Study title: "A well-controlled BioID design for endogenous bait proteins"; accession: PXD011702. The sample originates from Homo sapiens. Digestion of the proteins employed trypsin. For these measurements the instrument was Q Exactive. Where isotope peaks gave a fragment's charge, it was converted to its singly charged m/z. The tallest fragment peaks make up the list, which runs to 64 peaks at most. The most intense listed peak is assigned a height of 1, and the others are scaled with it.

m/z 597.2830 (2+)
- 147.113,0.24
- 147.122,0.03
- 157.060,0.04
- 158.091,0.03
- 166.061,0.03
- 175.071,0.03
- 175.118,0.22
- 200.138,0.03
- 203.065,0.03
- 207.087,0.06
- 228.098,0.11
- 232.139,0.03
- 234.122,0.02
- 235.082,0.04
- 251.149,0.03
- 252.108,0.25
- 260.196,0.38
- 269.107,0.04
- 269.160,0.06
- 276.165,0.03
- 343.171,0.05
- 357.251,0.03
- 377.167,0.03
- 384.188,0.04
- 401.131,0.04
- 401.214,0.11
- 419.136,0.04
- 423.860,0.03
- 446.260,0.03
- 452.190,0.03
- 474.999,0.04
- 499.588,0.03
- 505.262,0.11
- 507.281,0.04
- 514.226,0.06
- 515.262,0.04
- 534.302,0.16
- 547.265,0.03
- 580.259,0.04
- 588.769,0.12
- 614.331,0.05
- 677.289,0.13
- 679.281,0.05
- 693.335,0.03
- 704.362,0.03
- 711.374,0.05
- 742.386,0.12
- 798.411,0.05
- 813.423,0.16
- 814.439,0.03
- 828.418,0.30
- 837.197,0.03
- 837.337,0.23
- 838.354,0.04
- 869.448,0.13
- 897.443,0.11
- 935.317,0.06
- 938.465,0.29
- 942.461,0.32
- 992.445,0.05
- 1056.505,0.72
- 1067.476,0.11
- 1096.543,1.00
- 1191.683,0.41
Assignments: {"y(1)-NH3": 158.091, "y(1)": 175.118, "b(2)-NH3": 235.082, "b(2)": 252.108, "y(3)-NH3": 384.188, "y(3)": 401.214, "b(4)": 452.190, "y(4)": 515.262, "b(5)": 580.259, "precursor-NH3^2": 588.769, "y(5)": 614.331, "y(6)": 742.386, "y(7)": 813.423, "y(8)": 942.461, "y(9)": 1056.505}
Peptide: HNEAQVNPER (strong, 90%)
Modifications: none
Chemical formula: C48H76N18O18
Mass error: -5.9 ppm
Matched intensity: 31%
Bond coverage: 8 of 9
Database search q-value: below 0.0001
Protein: T-complex protein 1 subunit alpha (TCP1, P17987)
Protein positions: 471-480
Protein's organism: Homo sapiens
Measured neutral mass: 1192.551 Da
Specificity: one end was not made by the enzyme
Stretches of unproven order: P8-E9